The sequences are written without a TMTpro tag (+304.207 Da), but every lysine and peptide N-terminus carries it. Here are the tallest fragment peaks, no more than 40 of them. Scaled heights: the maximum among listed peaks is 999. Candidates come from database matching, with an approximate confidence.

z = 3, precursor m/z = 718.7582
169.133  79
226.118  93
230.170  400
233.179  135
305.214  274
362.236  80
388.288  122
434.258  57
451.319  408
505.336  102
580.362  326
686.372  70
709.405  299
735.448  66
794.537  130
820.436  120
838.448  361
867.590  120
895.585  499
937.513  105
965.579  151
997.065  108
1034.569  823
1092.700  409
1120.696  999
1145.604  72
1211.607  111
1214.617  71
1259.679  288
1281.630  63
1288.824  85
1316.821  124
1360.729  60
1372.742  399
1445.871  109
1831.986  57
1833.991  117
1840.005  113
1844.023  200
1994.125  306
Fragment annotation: PQ internal = 226.118 | cleaved tag = 305.214 | b1 = 362.236 | y1 = 451.319 | y2 = 580.362 | y3 = 709.405 | b2 = 794.537 | y4-H2O = 820.436 | y4 = 838.448 | a3 = 867.590 | b3 = 895.585 | y5 = 937.513 | y6 = 1034.569 | a5 = 1092.700 | b5 = 1120.696 | y7-NH3 = 1145.604 | y8 = 1259.679 | a7 = 1288.824 | b7 = 1316.821 | y9 = 1360.729 | b8 = 1445.871
Match: GKTPQPVEEEK (very high)
Modified residues: only the fixed ones | Elemental formula: C77[13C]21H163N17[15N]6O29 | Bond coverage: 9 of 10 | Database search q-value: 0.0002 | Species: Mus musculus | Measured neutral mass: 2153.253 Da | Order taken from the database: P4-Q5

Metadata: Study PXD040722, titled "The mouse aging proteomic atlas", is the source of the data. Origin (species): Mus musculus. Sample details: strain: C57BL/6J; genotype: wild type; mixed in run: ages 6, 15, 24 and 30 months. enzyme=trypsin. Measured on Orbitrap Fusion Lumos.